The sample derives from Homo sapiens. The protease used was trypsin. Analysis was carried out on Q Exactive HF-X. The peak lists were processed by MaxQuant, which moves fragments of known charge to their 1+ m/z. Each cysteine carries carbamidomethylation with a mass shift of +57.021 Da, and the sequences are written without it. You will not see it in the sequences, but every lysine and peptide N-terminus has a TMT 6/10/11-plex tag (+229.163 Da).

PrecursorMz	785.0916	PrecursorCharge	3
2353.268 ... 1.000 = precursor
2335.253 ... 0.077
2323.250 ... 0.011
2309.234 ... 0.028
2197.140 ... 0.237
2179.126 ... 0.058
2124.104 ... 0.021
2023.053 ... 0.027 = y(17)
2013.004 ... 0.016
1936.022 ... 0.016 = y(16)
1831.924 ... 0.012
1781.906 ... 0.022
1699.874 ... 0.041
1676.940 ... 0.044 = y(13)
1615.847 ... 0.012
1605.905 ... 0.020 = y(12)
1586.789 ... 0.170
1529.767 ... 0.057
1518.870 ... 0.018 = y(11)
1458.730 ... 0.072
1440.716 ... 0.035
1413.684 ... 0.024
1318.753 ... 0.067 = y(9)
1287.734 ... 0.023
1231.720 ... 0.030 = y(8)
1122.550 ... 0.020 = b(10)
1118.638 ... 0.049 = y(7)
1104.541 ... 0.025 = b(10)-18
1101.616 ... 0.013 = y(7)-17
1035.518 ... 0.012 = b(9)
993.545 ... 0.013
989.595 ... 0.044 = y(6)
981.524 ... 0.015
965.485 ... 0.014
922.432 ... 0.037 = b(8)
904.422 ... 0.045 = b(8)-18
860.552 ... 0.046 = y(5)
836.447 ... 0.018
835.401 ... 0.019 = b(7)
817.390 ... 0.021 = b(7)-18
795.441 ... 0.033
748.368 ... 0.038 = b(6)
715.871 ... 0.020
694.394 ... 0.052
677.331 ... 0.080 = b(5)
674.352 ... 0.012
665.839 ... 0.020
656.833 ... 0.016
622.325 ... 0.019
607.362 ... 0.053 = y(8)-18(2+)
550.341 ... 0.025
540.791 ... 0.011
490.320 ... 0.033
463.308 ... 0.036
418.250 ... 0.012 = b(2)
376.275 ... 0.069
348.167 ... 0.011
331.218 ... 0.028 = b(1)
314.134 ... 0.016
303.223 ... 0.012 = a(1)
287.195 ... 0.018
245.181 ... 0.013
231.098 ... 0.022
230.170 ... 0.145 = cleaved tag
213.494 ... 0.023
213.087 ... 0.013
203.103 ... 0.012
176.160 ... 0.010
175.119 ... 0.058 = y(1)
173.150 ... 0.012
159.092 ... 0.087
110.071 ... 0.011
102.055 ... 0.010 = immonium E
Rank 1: TSSGDASSLSIEETNKLR
Probability: 99%
Modified residues: only the fixed ones; Elemental formula: C92[13C]8H171N25[15N]2O37; Calculated mass: 2352.2538 Da; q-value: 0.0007; Taxon: Homo sapiens; Measured neutral mass: 2352.253 Da; Order not shown by the fragments: S3-D5, T14-L17